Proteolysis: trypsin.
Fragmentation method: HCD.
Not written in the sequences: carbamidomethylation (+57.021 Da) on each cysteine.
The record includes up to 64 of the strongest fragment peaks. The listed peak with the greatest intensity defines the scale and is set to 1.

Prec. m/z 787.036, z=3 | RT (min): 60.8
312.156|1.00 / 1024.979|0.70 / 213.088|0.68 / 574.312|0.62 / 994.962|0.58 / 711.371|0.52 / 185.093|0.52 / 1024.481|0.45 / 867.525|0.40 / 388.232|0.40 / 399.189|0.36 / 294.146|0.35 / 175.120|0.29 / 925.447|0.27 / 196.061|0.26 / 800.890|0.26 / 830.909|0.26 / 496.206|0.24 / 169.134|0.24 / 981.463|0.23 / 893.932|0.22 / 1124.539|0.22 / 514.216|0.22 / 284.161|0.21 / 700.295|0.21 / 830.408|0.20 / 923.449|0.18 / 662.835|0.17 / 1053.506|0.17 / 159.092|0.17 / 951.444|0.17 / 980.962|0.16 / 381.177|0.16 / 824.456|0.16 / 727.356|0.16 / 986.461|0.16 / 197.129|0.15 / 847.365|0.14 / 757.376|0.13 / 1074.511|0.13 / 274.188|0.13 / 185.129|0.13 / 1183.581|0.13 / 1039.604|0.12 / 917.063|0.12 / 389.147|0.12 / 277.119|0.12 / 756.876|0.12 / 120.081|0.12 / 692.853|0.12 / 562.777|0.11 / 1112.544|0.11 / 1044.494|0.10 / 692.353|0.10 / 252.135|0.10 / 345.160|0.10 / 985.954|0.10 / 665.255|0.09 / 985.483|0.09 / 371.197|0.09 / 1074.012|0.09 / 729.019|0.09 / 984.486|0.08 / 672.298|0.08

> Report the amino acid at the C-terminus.
Arginine, symbol R.

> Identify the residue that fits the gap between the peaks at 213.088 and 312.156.
The interval measures 99.068 and matches valine (V), residue mass 99.068.

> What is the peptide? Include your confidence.
DPVSDWFESLAQCLHWNVR
Chance of being right: 0.99

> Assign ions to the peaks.
b3	312.156
y16++ iso1	1024.979
b2	213.088
y4	574.312
y5	711.371
a2	185.093
y16++	1024.481
y3	388.232
b4	399.189
b3-H2O	294.146
y1	175.120
y13++ iso1	830.909
b5-H2O	496.206
int(PV-CO)	169.134
y15++ iso1	981.463
b5	514.216
a3	284.161
b6	700.295
y13++	830.408
y14++	923.449
immonium W	159.092
y15++	980.962
b4-H2O	381.177
y6	824.456
int(PV)	197.129
b7	847.365
y12++ iso1	757.376
y17++ iso1	1074.511
y2	274.188
int(LA)	185.129
y9	1183.581
int(SDW)	389.147
int(FE)	277.119
y12++	756.876
immonium F	120.081
y11++ iso1	692.853
y8	1112.544
y11++	692.353
y7 iso1	985.483
y17++	1074.012
y7	984.486
a6	672.298

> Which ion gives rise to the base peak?
The ion at m/z 312.156 is b3, corresponding to the first 3 residues (DPV), charge 1+.

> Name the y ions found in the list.
y1, y2, y3, y4, y5, y6, y7, y8, y9, y11, y12, y13, y14, y15, y16 and y17.

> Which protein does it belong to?
NAD kinase (NADK, O95544), residues 412 to 430.